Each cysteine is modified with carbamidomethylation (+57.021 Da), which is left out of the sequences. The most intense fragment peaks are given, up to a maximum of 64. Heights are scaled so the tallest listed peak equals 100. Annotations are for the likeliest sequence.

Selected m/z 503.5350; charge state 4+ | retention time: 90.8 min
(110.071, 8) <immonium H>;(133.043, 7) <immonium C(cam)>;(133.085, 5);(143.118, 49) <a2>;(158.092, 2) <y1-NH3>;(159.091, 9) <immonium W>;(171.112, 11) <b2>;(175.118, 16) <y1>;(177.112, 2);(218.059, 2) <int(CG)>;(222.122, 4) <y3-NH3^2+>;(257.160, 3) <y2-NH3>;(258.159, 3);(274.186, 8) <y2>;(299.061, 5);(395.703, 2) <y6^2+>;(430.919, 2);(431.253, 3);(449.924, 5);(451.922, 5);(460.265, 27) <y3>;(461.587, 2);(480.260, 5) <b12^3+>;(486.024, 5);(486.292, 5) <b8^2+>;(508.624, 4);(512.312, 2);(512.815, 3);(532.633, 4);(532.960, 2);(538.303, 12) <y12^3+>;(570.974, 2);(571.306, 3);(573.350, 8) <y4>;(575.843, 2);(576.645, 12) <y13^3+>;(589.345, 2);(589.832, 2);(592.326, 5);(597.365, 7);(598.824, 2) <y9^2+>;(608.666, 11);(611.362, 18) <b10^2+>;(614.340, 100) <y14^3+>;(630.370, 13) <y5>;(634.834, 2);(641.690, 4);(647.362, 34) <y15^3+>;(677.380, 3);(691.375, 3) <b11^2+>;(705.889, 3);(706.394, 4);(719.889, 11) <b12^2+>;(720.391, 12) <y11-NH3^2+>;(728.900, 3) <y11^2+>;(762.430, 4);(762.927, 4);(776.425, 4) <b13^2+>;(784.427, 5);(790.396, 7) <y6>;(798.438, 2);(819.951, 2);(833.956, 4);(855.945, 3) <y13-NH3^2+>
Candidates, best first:
* AVIDRFLRLHCGLWVR (prob. 0.99)
Modifications: only the fixed ones
Formula: C92H147N29O20S
Mass error: +0.5 ppm
Matched intensity: 77%
Backbone bonds with an ion: 13 of 15
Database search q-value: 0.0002
Protein: Large ribosomal subunit protein bL35m (MRPL35, Q9NZE8)
Taxon: Homo sapiens
Residues the ladder does not order: F6-L7, L9-H10

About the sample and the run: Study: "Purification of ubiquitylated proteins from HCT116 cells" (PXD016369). This sample is of Homo sapiens origin. Sample conditions: strain: HCT116; material: cells; health: colon carcinoma; treatment: untreated; dose: 0 M; time: 0 min; extract: di-Gly peptide enrichment of TUBE-captured ubiquitylated proteins. Digest: trypsin. The instrument used was Q Exactive.